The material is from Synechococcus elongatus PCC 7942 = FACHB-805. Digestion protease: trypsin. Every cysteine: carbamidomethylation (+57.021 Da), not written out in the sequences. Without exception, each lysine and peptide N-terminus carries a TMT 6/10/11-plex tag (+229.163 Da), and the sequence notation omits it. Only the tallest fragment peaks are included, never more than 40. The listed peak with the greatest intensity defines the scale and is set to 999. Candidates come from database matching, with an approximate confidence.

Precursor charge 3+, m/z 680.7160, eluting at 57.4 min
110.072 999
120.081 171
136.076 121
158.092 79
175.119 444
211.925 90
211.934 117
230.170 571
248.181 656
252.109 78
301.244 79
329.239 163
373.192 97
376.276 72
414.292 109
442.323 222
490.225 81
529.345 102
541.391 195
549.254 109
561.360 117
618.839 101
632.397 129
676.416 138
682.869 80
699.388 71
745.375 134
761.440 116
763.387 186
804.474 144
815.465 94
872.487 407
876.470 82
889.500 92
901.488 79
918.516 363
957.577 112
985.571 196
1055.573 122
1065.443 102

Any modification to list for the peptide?
The answer is no.

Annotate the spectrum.
110.072 = Imm-H | 120.081 = Imm-F | 158.092 = y1-NH3+ | 175.119 = y1+ | 230.170 = tag ion | 252.109 = int. HN | 301.244 = a1+ | 329.239 = b1+ | 373.192 = int. LVC | 442.323 = b2+ | 529.345 = y4+ | 541.391 = b3+ | 618.839 = b10++ | 676.416 = y5+ | 682.869 = b11++ | 804.474 = y6+ | 815.465 = b6+ | 872.487 = b7+ | 901.488 = y7-NH3+ | 918.516 = y7+ | 957.577 = a8+ | 985.571 = b8+ | 1055.573 = y8+

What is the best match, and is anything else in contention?
VLVCGGGLHNQFLLQR [confident, 99%]

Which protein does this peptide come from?
Anhydro-N-acetylmuramic acid kinase (anmK, Q31P96), residues 301 to 316 (other genes whose proteins hold it: 1).

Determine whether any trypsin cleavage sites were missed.
There are none.

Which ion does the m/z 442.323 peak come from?
Peak at m/z 442.323, assigned b2+: the first 2 residues (VL), charge 1+.